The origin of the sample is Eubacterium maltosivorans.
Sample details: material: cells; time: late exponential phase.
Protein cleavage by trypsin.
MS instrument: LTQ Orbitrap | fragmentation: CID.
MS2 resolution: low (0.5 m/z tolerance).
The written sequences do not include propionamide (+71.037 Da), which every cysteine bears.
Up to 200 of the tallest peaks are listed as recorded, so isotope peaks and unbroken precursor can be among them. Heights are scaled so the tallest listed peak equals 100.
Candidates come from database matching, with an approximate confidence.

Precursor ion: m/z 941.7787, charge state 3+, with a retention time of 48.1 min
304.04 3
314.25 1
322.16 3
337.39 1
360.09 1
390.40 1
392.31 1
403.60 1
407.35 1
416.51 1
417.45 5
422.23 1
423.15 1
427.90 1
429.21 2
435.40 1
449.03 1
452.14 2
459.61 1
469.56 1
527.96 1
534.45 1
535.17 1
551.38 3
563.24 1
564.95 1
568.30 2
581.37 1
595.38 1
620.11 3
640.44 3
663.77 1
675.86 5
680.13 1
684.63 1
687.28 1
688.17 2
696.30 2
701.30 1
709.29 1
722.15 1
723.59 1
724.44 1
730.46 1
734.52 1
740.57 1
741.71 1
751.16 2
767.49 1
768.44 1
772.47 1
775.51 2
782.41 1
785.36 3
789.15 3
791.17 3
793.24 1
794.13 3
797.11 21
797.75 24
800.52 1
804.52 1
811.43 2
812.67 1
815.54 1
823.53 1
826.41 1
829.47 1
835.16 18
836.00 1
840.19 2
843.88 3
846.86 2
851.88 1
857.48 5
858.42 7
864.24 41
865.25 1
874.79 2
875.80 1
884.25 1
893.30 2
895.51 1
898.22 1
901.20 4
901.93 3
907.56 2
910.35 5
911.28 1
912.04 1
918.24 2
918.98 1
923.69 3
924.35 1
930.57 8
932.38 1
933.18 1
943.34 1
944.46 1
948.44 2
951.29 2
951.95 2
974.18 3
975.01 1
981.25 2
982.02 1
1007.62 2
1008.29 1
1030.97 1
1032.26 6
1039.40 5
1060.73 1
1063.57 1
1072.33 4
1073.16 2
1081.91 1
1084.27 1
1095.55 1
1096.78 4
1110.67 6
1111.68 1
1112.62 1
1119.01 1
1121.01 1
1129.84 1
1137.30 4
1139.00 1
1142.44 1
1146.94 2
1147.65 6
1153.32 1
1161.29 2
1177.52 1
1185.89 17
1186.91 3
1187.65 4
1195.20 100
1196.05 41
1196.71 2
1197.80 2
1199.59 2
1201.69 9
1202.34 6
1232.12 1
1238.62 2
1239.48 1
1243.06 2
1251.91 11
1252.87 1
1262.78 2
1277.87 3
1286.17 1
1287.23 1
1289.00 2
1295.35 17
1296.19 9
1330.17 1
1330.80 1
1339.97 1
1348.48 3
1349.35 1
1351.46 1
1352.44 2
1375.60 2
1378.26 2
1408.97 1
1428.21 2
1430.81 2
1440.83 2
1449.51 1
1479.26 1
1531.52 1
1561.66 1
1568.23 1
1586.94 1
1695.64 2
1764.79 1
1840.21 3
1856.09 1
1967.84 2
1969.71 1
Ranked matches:
#1 AYSLPTETEEQKAHKAEVMEECTK [very high, 99%]
Mods: only the fixed ones; Calculated monoisotopic mass: 2822.3103 Da; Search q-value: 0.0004; Precursor neutral mass: 2822.314 Da; Order taken from the database: A1-Y2, P5-K15, M19-E20, C22-K24
Annotated peaks: b(3)-H2O at 304.04 | b(3) at 322.16 | y(4) at 551.38 | y(20)(3+) at 797.11 | y(6) at 811.43 | y(21)(3+) or a(8) at 835.16 | b(15)(2+) at 857.48 | y(7) at 910.35 | y(7) iso1 at 911.28 | y(8) at 1039.40 | y(20)-H2O(2+) at 1185.89 | y(20)(2+) at 1195.20 | b(21)(2+) at 1201.69 | y(21)(2+) at 1251.91 | y(22)(2+) at 1295.35